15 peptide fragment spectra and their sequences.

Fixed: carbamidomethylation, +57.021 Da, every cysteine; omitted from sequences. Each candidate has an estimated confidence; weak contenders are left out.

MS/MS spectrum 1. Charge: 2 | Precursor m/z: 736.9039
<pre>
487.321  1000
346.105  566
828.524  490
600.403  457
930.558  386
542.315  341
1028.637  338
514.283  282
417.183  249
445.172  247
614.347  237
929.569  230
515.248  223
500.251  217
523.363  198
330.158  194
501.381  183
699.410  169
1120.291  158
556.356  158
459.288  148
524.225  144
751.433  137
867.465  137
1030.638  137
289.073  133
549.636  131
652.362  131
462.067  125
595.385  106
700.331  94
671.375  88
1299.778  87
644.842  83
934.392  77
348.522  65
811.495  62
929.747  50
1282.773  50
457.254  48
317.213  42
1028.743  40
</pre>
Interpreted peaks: 317.21 (y3) | 487.32 (y5) | 600.40 (y6) | 828.52 (y8) | 929.57 (y9) | 1028.64 (y10) | 1299.78 (y13) | 346.11 (b3) | 445.17 (b4) | 811.50 (y8-NH3)
Sequences that fit:
  [Acetyl]-MDGVVTDLIAVGLK, probability 0.99

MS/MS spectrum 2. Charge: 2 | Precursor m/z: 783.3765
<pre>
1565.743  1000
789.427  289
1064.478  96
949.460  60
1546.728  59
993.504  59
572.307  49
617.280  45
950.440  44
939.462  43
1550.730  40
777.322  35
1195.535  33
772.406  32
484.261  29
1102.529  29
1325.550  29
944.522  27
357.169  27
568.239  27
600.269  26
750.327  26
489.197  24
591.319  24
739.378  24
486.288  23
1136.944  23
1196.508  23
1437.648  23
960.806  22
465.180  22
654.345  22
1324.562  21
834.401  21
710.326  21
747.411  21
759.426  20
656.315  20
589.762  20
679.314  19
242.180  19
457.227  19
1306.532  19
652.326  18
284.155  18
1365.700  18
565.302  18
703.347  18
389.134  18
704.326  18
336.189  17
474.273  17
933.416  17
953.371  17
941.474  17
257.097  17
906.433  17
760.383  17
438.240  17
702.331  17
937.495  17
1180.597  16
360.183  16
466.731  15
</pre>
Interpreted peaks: 591.32 (y5) | 789.43 (y7) | 949.46 (y8) | 1064.48 (y9) | 1195.54 (y10) | 1324.56 (y11) | 1437.65 (y12) | 777.32 (b6) | 772.41 (y7-NH3) | 589.76 (y10-NH3 2+) | 710.33 (y12-H2O 2+) | 484.26 (b4-H2O) | 600.27 (b5-NH3) | 1565.74 (precursor) | 489.20 (LEMD internal)
Sequences that fit:
  KLEMDCPTTALMR, probability 0.99

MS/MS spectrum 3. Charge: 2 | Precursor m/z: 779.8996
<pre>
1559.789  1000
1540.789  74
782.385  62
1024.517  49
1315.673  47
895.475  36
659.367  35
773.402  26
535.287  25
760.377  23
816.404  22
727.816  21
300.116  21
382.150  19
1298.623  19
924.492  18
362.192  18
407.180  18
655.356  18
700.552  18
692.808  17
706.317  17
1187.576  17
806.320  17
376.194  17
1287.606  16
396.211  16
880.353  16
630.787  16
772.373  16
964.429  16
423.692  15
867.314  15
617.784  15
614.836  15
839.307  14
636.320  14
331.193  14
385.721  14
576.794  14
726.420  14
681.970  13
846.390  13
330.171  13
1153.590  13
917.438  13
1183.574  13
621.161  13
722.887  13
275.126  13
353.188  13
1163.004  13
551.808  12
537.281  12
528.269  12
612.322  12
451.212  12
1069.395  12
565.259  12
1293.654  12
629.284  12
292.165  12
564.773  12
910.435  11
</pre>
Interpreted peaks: 782.39 (y7) | 895.48 (y8) | 1024.52 (y9) | 1315.67 (y11) | 535.29 (b4) | 924.49 (b7) | 528.27 (b8 2+) | 1298.62 (b11) | 760.38 (b6-NH3)
Sequences that fit:
  DKYKELFMSGVNK, probability 0.90

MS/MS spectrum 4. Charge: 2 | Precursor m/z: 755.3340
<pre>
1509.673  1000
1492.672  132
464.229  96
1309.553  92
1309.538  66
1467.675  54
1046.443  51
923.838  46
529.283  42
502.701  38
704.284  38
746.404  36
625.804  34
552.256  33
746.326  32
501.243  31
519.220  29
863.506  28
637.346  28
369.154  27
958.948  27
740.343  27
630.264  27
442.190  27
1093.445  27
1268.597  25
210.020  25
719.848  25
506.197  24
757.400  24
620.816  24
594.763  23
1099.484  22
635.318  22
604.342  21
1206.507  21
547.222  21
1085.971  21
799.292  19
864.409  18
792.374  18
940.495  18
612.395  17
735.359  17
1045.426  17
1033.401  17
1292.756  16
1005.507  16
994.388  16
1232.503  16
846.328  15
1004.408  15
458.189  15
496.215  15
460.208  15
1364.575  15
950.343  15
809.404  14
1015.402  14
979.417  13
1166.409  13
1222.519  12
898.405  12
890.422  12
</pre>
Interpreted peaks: 464.23 (y3) | 735.36 (y5) | 864.41 (y6) | 979.42 (y7) | 1222.52 (y9) | 1309.55 (y10) | 1046.44 (b9) | 1232.50 (b10) | 746.33 (precursor-H2O 2+) | 1509.67 (precursor)
Sequences that fit:
  TVSENDERDWMK, probability 0.90

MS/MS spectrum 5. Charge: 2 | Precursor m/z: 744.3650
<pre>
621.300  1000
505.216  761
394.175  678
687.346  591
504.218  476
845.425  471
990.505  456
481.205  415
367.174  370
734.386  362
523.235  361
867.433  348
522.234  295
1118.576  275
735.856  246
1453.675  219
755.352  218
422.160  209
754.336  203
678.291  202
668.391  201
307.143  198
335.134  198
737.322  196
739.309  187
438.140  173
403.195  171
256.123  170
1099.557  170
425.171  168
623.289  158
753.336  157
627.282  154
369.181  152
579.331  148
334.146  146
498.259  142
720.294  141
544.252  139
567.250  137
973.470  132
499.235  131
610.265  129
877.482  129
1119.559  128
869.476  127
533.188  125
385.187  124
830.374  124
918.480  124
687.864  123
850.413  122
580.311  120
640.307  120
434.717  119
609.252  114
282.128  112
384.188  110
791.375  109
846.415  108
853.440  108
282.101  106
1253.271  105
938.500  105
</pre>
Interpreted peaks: 307.14 (y2) | 394.18 (y3) | 522.23 (y4) | 621.30 (y5) | 734.39 (y6) | 990.51 (y8) | 687.35 (y12 2+) | 867.43 (b8) | 504.22 (y4-H2O) | 845.43 (y7-NH3) | 973.47 (y8-NH3) | 481.21 (b5-NH3) | 737.32 (b7-NH3) | 850.41 (b8-NH3) | 735.86 (precursor-NH3 2+) | 384.19 (PSAQ internal) | 640.31 (PSAQQQ internal)
Sequences that fit:
  NPSAQQQLVQSCK, probability 0.99

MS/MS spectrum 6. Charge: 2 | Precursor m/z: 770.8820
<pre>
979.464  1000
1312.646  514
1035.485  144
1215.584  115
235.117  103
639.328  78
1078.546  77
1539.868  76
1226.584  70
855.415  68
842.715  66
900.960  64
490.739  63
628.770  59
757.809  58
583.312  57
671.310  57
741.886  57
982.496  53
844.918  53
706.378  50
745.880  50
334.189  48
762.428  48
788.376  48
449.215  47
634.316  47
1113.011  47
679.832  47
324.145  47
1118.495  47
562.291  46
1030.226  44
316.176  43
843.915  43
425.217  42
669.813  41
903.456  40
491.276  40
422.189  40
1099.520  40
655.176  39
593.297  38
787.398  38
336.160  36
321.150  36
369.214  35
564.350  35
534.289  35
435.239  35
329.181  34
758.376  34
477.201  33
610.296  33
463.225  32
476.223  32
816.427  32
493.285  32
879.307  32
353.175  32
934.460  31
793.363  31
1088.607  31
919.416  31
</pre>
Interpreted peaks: 639.33 (y5) | 979.46 (y8) | 1078.55 (y9) | 1215.58 (y10) | 1312.65 (y11) | 463.23 (b4) | 562.29 (b5) | 235.12 (PH internal) | 334.19 (PHV internal) | 449.22 (DPHV internal)
Sequences that fit:
  IDPHVPNEMLYGR, probability 0.90

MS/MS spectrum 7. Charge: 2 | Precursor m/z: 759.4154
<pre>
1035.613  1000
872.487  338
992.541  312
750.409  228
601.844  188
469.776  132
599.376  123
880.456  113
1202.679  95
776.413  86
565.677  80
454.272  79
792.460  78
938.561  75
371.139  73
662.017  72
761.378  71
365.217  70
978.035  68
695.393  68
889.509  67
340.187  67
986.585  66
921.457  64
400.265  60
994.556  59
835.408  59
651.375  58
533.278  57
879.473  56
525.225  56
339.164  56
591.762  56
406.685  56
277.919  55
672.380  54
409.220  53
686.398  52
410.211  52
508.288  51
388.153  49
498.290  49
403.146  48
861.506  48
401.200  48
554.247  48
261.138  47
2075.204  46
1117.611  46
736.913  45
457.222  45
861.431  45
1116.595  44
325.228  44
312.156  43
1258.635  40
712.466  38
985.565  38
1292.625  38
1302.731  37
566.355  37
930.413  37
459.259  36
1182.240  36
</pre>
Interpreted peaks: 409.22 (y3) | 508.29 (y4) | 750.41 (y6) | 992.54 (y8) | 1202.68 (y10) | 601.84 (y10 2+) | 651.38 (y11 2+)
Sequences that fit:
  TDVPLLEELVSFR, probability 0.99

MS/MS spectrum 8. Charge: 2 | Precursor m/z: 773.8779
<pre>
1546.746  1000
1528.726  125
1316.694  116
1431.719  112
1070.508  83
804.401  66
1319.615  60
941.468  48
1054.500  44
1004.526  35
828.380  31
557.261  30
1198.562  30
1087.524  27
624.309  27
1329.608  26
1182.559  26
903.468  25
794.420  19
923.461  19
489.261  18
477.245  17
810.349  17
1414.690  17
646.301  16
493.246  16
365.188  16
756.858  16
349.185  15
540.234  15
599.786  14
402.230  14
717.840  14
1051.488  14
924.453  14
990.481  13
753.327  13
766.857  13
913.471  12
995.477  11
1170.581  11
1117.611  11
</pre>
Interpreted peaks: 624.31 (y5) | 794.42 (y7) | 923.46 (y8) | 1054.50 (y9) | 1182.56 (y10) | 1319.62 (y11) | 365.19 (b3) | 493.25 (b4) | 753.33 (b6) | 810.35 (b7) | 1546.75 (precursor)
Sequences that fit:
  LNHQMEGLAFQMK, probability 0.85
  LNHQMEGLFAQMK, probability 0.05
The order of two neighbouring residues is in doubt.

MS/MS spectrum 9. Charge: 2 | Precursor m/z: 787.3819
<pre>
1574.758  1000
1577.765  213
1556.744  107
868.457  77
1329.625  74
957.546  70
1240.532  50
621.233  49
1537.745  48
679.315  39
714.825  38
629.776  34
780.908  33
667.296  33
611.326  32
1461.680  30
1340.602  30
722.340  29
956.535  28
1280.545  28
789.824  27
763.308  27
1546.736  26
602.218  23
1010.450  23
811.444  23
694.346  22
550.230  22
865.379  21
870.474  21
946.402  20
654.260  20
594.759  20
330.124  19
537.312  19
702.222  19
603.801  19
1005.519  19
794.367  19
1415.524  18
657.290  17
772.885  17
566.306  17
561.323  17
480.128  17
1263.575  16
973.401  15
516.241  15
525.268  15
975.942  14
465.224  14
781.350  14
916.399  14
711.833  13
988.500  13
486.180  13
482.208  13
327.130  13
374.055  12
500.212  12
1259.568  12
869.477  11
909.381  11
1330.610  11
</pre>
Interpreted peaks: 611.33 (y5) | 811.44 (y7) | 868.46 (y8) | 1005.52 (y9) | 603.80 (y11 2+) | 482.21 (b4) | 763.31 (b7) | 988.50 (y9-NH3) | 946.40 (b9-NH3)
Sequences that fit:
  YGFNSHGLSAVEHR, probability 0.90

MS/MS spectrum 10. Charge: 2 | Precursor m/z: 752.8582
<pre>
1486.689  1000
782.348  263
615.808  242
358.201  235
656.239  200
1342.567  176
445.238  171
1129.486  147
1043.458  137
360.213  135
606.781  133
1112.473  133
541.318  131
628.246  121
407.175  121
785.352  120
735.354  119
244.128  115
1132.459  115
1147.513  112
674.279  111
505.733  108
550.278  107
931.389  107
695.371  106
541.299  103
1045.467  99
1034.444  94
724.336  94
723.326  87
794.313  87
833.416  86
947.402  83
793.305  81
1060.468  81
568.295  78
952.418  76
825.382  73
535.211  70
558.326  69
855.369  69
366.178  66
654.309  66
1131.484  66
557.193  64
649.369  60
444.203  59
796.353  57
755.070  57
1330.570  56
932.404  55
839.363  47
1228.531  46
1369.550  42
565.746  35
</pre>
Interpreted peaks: 445.24 (y4) | 558.33 (y5) | 695.37 (y6) | 407.18 (b3) | 947.40 (b7) | 1060.47 (b8) | 1147.51 (b9) | 244.13 (y2-NH3) | 541.30 (y5-NH3) | 606.78 (y10-NH3 2+) | 656.24 (b5-NH3) | 793.31 (b6-NH3) | 1043.46 (b8-NH3) | 1129.49 (b9-H2O) | 565.75 (b9-NH3 2+) | 535.21 (MEHH internal)
Sequences that fit:
  QFMEHHHLSPNK, probability 0.90

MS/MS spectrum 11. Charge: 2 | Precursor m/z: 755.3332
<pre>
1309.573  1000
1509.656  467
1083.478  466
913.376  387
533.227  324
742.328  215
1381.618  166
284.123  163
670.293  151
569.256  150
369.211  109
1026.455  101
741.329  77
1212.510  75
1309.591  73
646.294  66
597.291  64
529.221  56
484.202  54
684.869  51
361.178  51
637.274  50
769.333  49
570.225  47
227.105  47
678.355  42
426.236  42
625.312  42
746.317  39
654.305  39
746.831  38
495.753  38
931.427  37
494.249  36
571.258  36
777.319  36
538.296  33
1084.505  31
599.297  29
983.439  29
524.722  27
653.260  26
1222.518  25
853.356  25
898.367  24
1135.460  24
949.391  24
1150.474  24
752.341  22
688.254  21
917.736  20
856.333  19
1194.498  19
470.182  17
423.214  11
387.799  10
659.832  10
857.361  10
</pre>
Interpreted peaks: 361.18 (y3) | 533.23 (y5) | 670.29 (y6) | 741.33 (y7) | 913.38 (y9) | 1026.46 (y10) | 1083.48 (y11) | 1212.51 (y12) | 1309.57 (y13) | 484.20 (b5) | 597.29 (b6) | 654.31 (b7) | 769.33 (b8) | 653.26 (y6-NH3) | 1194.50 (y12-H2O) | 646.29 (y13-H2O 2+) | 746.32 (precursor-H2O 2+) | 1509.66 (precursor) | 284.12 (PEG internal) | 569.26 (PEGLGD internal)
Sequences that fit:
  [Acetyl]-SAPEGLGDAHGDADR, probability 0.99

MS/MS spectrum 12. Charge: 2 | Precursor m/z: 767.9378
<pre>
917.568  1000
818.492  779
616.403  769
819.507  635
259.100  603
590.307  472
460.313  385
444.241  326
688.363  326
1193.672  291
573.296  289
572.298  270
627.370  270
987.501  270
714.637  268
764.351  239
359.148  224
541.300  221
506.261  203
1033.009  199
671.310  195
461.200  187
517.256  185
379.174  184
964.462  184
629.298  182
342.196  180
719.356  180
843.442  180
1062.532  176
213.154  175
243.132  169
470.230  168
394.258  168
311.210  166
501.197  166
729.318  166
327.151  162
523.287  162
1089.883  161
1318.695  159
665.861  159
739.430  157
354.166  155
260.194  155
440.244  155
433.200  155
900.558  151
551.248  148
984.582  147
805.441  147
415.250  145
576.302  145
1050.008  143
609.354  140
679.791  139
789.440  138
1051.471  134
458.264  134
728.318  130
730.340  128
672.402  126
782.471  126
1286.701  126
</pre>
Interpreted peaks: 260.19 (y2) | 460.31 (y4) | 616.40 (y6) | 818.49 (y8) | 917.57 (y9) | 1193.67 (y11) | 342.20 (b3) | 900.56 (y9-NH3)
Sequences that fit:
  VLEEFVTTGVTVIK, probability 0.90

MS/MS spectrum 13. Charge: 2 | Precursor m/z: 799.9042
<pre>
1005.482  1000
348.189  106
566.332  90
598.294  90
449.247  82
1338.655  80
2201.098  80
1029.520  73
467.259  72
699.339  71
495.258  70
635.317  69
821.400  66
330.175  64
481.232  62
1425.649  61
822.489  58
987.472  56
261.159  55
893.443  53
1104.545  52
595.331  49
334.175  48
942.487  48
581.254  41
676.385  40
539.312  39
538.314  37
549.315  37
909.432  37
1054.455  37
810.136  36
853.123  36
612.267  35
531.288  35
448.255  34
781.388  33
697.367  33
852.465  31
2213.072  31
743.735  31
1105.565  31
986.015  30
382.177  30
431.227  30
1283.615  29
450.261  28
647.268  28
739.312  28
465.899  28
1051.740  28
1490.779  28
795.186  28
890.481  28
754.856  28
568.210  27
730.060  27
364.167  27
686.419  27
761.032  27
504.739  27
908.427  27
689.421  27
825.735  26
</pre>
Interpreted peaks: 635.32 (y5) | 821.40 (y6) | 908.43 (y7) | 1005.48 (y8) | 1104.55 (y9) | 1338.66 (y11) | 261.16 (b2) | 348.19 (b3) | 495.26 (b4) | 987.47 (y8-H2O) | 334.18 (SFV internal) | 364.17 (FSF-H2O internal) | 382.18 (FSF internal) | 431.23 (SFVP internal) | 598.29 (PSWNL internal) | 699.34 (PSWNLT internal)
Sequences that fit:
  LFSFVPSWNLTCK, probability 0.99

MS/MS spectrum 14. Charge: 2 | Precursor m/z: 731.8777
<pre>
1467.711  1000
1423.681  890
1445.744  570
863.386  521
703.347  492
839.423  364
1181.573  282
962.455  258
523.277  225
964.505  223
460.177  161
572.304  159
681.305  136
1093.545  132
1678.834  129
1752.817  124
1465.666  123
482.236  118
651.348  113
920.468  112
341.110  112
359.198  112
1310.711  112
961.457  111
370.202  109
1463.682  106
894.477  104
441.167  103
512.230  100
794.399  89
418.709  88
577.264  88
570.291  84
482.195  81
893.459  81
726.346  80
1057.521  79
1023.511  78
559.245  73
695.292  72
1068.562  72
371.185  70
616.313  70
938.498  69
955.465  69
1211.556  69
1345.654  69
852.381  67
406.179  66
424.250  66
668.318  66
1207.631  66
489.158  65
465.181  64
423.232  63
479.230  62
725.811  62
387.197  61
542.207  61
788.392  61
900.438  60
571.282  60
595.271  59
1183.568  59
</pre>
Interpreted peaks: 523.28 (y4) | 651.35 (y5) | 893.46 (y7) | 964.51 (y8) | 1093.55 (y9) | 370.20 (b3) | 570.29 (b5) | 681.31 (b6-H2O) | 794.40 (b7-H2O) | 1023.51 (b9-H2O)
Sequences that fit:
  QQLEAELQTFQK, probability 0.90

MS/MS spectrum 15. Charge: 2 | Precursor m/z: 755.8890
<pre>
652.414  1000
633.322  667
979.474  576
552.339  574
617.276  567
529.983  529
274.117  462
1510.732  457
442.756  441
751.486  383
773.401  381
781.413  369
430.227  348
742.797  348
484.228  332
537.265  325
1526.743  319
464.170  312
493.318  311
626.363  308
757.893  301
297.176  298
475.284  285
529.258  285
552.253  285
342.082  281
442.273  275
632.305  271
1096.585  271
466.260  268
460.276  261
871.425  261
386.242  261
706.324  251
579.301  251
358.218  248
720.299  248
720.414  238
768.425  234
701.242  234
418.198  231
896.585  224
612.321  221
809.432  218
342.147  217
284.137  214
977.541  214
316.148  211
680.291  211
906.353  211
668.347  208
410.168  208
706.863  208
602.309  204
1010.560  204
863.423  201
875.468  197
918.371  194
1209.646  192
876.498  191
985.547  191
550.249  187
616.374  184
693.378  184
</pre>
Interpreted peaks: 668.35 (y6) | 781.41 (y7) | 1096.59 (y10) | 1209.65 (y11) | 617.28 (b6) | 876.50 (y8-H2O)
Sequences that fit:
  SDVISDIIGFSMVK, probability 0.90

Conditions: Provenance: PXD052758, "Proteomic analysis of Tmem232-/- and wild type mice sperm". Sample from Mus musculus. Digested with trypsin. Instrument used: timsTOF Pro. The peak lists were processed by MaxQuant, which moves fragments of known charge to their 1+ m/z.